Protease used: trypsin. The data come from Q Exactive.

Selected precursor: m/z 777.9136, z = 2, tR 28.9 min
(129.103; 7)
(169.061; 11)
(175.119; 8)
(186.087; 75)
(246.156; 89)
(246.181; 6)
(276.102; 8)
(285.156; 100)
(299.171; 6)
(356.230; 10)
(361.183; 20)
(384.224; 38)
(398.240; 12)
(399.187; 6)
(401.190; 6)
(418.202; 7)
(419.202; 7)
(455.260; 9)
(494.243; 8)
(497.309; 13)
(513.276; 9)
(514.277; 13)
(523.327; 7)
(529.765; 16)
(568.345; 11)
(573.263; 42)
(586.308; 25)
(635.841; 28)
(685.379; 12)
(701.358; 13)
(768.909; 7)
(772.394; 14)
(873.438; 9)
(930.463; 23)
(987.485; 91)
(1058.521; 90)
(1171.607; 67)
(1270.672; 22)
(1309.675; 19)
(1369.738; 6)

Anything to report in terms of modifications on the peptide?
No, none.

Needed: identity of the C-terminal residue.
Arginine, R.

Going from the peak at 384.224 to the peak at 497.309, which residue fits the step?
A gap of 113.085 fits leucine or isoleucine (L/I), residue mass 113.084.

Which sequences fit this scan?
* GQVVLAGGTAKPDDAR [99%]

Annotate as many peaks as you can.
285.16 = b3, 987.49 = y10, 1058.52 = y11, 246.16 = y2, 186.09 = b2, 1171.61 = y12, 573.26 = y5, 384.22 = b4, 635.84 = y13++, 586.31 = y12++, 930.46 = y9, 1270.67 = y13, 361.18 = y3, 1309.68 = b14, 529.77 = y11++, 772.39 = y7, 497.31 = b5, 701.36 = y6, 398.24 = int. TAKP, 685.38 = y14++, 169.06 = b2-NH3, 568.35 = b6, 356.23 = a4, 873.44 = y8, 175.12 = y1, 494.24 = y10++, 768.91 = p-H2O++, 299.17 = int. LAGG, 1369.74 = y14